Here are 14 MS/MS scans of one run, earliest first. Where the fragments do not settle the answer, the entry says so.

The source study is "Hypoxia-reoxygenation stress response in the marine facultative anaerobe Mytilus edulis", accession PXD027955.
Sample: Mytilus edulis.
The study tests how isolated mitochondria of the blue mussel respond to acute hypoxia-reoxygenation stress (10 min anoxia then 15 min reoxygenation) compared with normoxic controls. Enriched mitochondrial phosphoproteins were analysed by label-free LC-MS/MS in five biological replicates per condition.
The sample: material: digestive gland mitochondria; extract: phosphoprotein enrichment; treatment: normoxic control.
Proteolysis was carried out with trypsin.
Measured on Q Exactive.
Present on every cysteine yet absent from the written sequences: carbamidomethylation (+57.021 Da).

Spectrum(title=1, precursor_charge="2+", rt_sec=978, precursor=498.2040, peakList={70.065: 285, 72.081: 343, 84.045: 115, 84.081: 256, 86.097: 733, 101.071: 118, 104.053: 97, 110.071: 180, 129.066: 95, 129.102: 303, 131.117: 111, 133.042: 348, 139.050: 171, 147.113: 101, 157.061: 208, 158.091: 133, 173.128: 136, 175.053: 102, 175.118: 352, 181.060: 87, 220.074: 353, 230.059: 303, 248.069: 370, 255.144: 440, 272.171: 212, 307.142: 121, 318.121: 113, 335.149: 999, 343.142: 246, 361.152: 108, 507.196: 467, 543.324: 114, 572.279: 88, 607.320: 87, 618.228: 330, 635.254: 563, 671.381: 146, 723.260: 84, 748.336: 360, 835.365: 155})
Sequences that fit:
* CSIQGDCR (confidence 0.99)
Protein: PLXNA (MEDL_1020, A0A8S3PQ76)
Precursor neutral mass: 994.393 Da
Ions assigned:
ion	m/z
y1	175.118
y2	335.149
y4	507.196
y5	635.254
y6	748.336
y7	835.365
b2	248.069
b3	361.152
y1-NH3	158.091
y2-NH3	318.121
y5-NH3	618.228
b2-H2O	230.059
b3-H2O	343.142
a1	133.042
a2	220.074
immonium Q-NH3	84.045
immonium L/I	86.097
immonium Q	101.071

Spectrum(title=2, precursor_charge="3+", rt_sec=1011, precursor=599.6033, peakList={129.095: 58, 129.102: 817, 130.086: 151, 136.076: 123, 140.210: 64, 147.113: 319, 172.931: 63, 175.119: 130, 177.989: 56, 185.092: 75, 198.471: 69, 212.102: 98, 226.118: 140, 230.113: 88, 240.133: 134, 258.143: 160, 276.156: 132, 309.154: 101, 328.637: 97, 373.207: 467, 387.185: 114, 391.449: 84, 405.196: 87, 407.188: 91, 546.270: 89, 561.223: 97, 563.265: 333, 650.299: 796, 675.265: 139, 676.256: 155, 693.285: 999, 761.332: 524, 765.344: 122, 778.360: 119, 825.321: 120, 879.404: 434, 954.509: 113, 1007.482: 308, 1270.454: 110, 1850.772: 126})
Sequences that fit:
* KYDGNDPQTQSGTEEK (confidence 0.99)
Protein: Kinesin light chain (MEDL_11661, A0A8S3QPN7)
Precursor neutral mass: 1795.788 Da
Ions assigned:
ion	m/z
y1	147.113
y2	276.156
y3	405.196
y5	563.265
y6	650.299
y7	778.360
y8	879.404
b3	407.188
b6	693.285
b14(2+)	761.332
y1-H2O	129.102
y1-NH3	130.086
y2-H2O	258.143
y3-H2O	387.185
b5-NH3	561.223
b6-H2O	675.265
b6-NH3	676.256
int(QT-H2O)	212.102
int(PQ)	226.118
int(QT)	230.113
immonium Y	136.076

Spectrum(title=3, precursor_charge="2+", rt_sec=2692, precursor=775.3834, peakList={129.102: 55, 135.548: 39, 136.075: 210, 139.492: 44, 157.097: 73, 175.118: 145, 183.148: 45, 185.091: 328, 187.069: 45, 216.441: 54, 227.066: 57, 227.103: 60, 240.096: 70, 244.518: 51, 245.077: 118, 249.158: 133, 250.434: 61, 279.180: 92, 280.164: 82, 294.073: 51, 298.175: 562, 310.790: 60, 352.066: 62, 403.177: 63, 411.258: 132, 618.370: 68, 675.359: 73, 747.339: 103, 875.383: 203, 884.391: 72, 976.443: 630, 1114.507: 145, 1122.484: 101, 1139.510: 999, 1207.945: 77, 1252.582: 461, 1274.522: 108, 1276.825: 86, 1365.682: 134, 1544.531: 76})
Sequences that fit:
* SPIIYTQQNSGGER (confidence 0.99)
Protein: LPP (MEDL_60952, A0A8S3UU64)
Precursor neutral mass: 1548.752 Da
Ions assigned:
ion	m/z
y1	175.118
y7	747.339
y8	875.383
y9	976.443
y10	1139.510
y11	1252.582
y12	1365.682
b2	185.091
b3	298.175
b4	411.258
b6	675.359
y10-NH3	1122.484
b3-H2O	280.164
a2	157.097
int(GE)	187.069
immonium Y	136.075

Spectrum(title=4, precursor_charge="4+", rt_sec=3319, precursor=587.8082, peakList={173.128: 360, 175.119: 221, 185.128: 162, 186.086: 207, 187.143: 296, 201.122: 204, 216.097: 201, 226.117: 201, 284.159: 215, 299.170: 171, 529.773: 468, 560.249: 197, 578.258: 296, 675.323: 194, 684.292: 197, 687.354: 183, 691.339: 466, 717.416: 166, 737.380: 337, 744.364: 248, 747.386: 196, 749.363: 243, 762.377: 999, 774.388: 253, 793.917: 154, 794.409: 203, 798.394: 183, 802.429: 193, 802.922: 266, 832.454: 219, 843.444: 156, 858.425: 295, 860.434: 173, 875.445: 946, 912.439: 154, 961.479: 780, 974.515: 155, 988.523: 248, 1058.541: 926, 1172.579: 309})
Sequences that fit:
* KTCTSLAITTVNPEDKSQLNK (confidence 0.90)
Protein: 60S ribosomal protein L7a (MEDL_62980, A0A8S3V1V0)
Precursor neutral mass: 2347.204 Da
Ions assigned:
ion	m/z
y6	717.416
y7	832.454
y8	961.479
y9	1058.541
y9(2+)	529.773
y10	1172.579
y13(2+)	737.380
y14(2+)	793.917
b5	578.258
b6	691.339
b7	762.377
b8	875.445
b5-H2O	560.249
b7-H2O	744.364
b8-NH3	858.425
int(SL-CO)	173.128
int(LA)	185.128
int(SL)	201.122
int(SQ)	216.097

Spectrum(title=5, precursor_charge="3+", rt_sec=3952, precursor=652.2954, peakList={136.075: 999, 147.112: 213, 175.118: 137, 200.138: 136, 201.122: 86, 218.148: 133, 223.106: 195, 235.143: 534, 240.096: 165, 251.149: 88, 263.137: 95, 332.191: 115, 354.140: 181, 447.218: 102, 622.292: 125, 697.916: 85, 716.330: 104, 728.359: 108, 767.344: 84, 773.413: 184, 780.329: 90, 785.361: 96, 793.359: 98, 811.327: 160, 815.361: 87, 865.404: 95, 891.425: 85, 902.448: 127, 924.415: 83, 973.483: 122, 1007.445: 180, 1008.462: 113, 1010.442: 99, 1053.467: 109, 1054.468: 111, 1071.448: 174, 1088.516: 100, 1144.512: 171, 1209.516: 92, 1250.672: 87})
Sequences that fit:
* VYEQNLHYQWM(ox)DNAK (confidence 0.99)
Protein: NADH dehydrogenase [ubiquinone] 1 beta subcomplex subunit 5, mitochondrial (MEDL_55364, A0A8S3UKI9)
Precursor neutral mass: 1953.864 Da
Ions assigned:
ion	m/z
y1	147.112
y2	218.148
y3	332.191
y4	447.218
y6	780.329
y8	1071.448
b2	263.137
y2-H2O	200.138
y2-NH3	201.122
y6-CH4SO	716.330
y8-CH4SO	1007.445
y9-CH4SO	1144.512
a2	235.143
int(LH)	251.149
immonium Y	136.075

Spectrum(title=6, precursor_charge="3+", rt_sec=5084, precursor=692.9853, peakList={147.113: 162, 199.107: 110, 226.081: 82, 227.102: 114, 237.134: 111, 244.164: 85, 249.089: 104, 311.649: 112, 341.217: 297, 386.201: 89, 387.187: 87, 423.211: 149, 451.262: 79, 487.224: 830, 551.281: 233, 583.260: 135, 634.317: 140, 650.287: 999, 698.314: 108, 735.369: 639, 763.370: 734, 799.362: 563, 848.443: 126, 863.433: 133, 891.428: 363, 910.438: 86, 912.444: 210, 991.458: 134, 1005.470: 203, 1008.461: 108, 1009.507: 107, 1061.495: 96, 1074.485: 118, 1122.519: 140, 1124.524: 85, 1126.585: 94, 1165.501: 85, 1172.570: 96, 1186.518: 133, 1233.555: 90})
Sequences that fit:
* SRQDYIQNCITM(ox)FQEK (confidence 0.99)
Precursor neutral mass: 2075.934 Da
Ions assigned:
ion	m/z
y1	147.113
y4	551.281
y5	698.314
y6	799.362
y7	912.444
y9	1186.518
b4	487.224
b5	650.287
b6	763.370
b7	891.428
b8	1005.470
b9	1165.501
b9(2+)	583.260
y3-H2O	386.201
y3-NH3	387.187
y5-CH4SO	634.317
y6-CH4SO	735.369
y7-CH4SO	848.443
y9-CH4SO	1122.519
a7	863.433
int(TM(ox))	249.089

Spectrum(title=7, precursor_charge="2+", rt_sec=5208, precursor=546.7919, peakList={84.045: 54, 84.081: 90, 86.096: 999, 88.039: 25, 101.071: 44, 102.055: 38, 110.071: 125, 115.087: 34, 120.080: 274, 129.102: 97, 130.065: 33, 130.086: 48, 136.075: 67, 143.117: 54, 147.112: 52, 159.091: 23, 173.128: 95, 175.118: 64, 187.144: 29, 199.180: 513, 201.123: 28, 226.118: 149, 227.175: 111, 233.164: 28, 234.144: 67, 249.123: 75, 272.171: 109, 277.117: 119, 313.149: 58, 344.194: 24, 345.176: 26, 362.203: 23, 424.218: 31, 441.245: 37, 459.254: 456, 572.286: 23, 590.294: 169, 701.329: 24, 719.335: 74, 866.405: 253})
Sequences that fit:
* LIFEMPQSK (confidence 0.99)
Protein: Ras GTPase-activating-like protein IQGAP1,Ras GTPase-activating-like protein IQGAP3,Ras GTPase-activating-like protein IQGAP2 (MEDL_30399, A0A8S3S8P5)
Precursor neutral mass: 1091.569 Da
Ions assigned:
ion	m/z
y1	147.112
y2	234.144
y3	362.203
y4	459.254
y5	590.294
y6	719.335
y7	866.405
b2	227.175
y1-H2O	129.102
y1-NH3	130.086
y3-H2O	344.194
y3-NH3	345.176
y4-H2O	441.245
y5-H2O	572.286
y6-H2O	701.329
a2	199.180
int(PQ)	226.118
int(FE-CO)	249.123
int(FE)	277.117
int(PQS)	313.149
immonium E-H2O	84.045
immonium K-NH3	84.081
immonium L/I	86.096
immonium Q	101.071
immonium E	102.055
immonium F	120.080

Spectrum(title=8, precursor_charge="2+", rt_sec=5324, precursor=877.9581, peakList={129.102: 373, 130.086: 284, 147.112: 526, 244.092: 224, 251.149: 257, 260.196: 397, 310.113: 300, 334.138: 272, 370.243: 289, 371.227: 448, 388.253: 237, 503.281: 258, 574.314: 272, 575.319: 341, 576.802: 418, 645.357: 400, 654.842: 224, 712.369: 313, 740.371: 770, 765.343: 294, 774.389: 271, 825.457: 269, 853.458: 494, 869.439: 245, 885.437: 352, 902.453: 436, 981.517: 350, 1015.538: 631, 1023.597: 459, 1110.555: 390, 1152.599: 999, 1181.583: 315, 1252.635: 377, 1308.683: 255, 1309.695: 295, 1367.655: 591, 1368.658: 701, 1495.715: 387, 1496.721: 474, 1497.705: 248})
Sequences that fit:
* LGFEGVHLQEAADQIK (confidence 0.99)
Protein: Succinate--CoA ligase [GDP-forming] subunit beta, mitochondrial (MEDL_56265, A0A8S3UPA7)
Precursor neutral mass: 1753.902 Da
Ions assigned:
ion	m/z
y1	147.112
y2	260.196
y3	388.253
y4	503.281
y5	574.314
y6	645.357
y7	774.389
y8	902.453
y9	1015.538
y10	1152.599
y10(2+)	576.802
y12	1308.683
y12(2+)	654.842
b7	740.371
b8	853.458
b9	981.517
b10	1110.555
b11	1181.583
b12	1252.635
b13	1367.655
b14	1495.715
y1-H2O	129.102
y1-NH3	130.086
y3-H2O	370.243
y3-NH3	371.227
y8-NH3	885.437
a8	825.457
p-NH3(2+)	869.439
int(DQ)	244.092
int(HL)	251.149
int(GFE)	334.138
y12 isotope	1309.695
b13 isotope	1368.658
b14 isotope	1496.721

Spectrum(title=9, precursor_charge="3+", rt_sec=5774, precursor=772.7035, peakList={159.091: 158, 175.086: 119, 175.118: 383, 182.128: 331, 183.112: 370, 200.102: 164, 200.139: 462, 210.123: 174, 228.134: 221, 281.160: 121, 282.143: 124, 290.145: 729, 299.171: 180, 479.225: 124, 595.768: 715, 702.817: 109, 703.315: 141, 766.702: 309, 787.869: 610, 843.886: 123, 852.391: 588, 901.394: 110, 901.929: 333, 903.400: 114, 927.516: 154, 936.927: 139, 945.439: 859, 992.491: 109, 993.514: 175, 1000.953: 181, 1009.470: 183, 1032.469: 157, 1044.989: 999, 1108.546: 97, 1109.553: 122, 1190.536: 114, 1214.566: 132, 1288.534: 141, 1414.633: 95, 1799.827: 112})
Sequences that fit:
* QVAQSVEGIVDAAQQACRDDR (confidence 0.99)
Protein: TLN (MEDL_3174, A0A8S3Q0V7)
Precursor neutral mass: 2315.089 Da
Ions assigned:
ion	m/z
y1	175.118
y2	290.145
y10	1190.536
y10(2+)	595.768
y12(2+)	702.817
y14(2+)	787.869
y15(2+)	852.391
y16(2+)	901.929
y17(2+)	945.439
y18(2+)	1009.470
y19(2+)	1044.989
b2	228.134
b3	299.171
y11-NH3	1288.534
y17-NH3(2+)	936.927
y18-NH3(2+)	1000.953
b2-H2O	210.123
b3-H2O	281.160
b3-NH3	282.143
b11-NH3	1109.553
a2	200.139
p-H2O(3+)	766.702
int(AQ)	200.102
y12(2+) isotope	703.315

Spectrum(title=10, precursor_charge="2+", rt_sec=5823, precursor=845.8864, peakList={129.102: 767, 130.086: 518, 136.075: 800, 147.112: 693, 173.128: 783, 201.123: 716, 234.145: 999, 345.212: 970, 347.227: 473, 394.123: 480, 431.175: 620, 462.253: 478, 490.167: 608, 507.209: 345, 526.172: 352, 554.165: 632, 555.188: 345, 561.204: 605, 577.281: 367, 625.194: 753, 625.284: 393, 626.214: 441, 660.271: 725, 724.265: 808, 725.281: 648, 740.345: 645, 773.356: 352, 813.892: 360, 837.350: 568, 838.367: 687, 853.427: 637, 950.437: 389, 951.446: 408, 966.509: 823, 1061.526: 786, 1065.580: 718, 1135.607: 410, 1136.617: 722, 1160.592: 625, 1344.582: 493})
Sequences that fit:
* QISSFM(ox)NEISDEFK (confidence 0.60)
* something unlisted (confidence 0.40)
Precursor neutral mass: 1689.758 Da
Ions assigned:
ion	m/z
y1	147.112
y5	625.284
y1-H2O	129.102
y1-NH3	130.086
y11-H2O	1344.582
y13-NH3(2+)	773.356

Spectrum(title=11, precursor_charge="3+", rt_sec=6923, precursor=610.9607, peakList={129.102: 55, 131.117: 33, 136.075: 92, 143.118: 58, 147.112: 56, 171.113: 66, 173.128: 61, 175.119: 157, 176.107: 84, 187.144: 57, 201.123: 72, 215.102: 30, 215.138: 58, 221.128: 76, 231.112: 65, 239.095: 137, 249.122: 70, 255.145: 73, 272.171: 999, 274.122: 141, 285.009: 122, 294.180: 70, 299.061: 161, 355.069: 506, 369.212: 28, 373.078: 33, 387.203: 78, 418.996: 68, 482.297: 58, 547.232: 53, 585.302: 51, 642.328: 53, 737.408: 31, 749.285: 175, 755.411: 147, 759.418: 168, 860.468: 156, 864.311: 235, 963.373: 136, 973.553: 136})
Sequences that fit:
* LCIPTIGIVDSDCDPR (confidence 0.98)
Protein: RP-S2 (MEDL_49016, A0A8S3TYX1)
Precursor neutral mass: 1829.860 Da
Ions assigned:
ion	m/z
y1	175.119
y2	272.171
y4	547.232
y6	749.285
y7	864.311
y8	963.373
b2	274.122
b3	387.203
b5	585.302
b7	755.411
y2-NH3	255.145
b7-H2O	737.408
int(IG-CO)	143.118
int(IG)	171.113
int(TI-CO)	187.144
int(VD)	215.102
int(TI)	215.138
int(PTIG)	369.212
int(PTIGI)	482.297

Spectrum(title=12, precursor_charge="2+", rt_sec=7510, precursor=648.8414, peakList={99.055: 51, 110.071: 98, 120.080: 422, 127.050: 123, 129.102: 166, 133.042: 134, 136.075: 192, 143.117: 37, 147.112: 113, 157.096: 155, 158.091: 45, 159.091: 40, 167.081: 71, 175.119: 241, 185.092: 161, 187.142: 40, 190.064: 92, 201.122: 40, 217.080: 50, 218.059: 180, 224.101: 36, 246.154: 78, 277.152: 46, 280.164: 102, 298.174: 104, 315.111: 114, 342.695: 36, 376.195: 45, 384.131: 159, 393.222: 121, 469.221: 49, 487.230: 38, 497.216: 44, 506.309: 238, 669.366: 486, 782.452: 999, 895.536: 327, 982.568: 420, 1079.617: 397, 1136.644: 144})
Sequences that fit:
* CGPSILYLFAR (confidence 0.99)
Protein: SMP-LTD domain-containing protein (MEDL_28915, A0A8S3SA73)
Precursor neutral mass: 1295.668 Da
Ions assigned:
ion	m/z
y1	175.119
y2	246.154
y3	393.222
y4	506.309
y5	669.366
y6	782.452
y7	895.536
y8	982.568
y9	1079.617
y10	1136.644
b2	218.059
b3	315.111
y1-NH3	158.091
y3-NH3	376.195
b4-H2O	384.131
b5-H2O	497.216
a1	133.042
a2	190.064
int(PS-CO)	157.096
int(PS-H2O)	167.081
int(PS)	185.092
int(SI)	201.122
int(LY)	277.152
int(PSI-H2O)	280.164
int(PSI)	298.174
immonium F	120.080
immonium Y	136.075

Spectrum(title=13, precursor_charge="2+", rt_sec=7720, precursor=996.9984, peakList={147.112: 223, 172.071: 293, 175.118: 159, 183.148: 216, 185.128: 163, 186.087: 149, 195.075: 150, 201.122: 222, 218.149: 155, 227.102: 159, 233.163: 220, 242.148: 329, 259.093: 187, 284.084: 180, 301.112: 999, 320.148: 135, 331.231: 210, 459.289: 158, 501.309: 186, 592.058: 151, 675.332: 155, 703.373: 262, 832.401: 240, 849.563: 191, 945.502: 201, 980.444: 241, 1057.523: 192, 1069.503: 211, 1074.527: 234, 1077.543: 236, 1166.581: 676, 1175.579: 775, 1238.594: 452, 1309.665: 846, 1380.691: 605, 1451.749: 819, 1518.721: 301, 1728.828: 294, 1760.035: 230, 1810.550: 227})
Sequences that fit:
* NGELQAAASSFEESLQIAK (confidence 0.99)
Precursor neutral mass: 1991.982 Da
Ions assigned:
ion	m/z
y1	147.112
y2	218.149
y3	331.231
y4	459.289
y12	1309.665
y13	1380.691
y14	1451.749
b2	172.071
b3	301.112
y2-NH3	201.122
b3-NH3	284.084

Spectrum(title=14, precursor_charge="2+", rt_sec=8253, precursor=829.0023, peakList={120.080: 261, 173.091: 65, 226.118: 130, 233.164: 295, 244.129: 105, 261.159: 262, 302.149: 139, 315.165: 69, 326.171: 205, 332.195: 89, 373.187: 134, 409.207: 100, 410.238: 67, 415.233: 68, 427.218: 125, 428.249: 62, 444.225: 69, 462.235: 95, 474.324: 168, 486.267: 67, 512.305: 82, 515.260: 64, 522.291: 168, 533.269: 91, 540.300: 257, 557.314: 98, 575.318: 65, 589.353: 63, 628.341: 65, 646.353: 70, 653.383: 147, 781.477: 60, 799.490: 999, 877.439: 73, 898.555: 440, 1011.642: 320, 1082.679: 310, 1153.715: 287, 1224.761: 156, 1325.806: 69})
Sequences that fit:
* IFATAAALVPLDTLIK (confidence 0.99)
Protein: AtuD (MEDL_7309, A0A8S3Q7W6)
Precursor neutral mass: 1655.990 Da
Ions assigned:
ion	m/z
y4	474.324
y5	589.353
y7	799.490
y8	898.555
y9	1011.642
y10	1082.679
y11	1153.715
y12	1224.761
y13	1325.806
b2	261.159
b3	332.195
b6	575.318
b7	646.353
y7-H2O	781.477
b4-H2O	415.233
b5-H2O	486.267
b7-H2O	628.341
a2	233.164
int(AT)	173.091
int(ATA-H2O)	226.118
int(ATA)	244.129
int(ATAA)	315.165
int(PLD)	326.171
int(PLDT)	427.218
int(PLDTL)	540.300
int(PLDTLI)	653.383
immonium F	120.080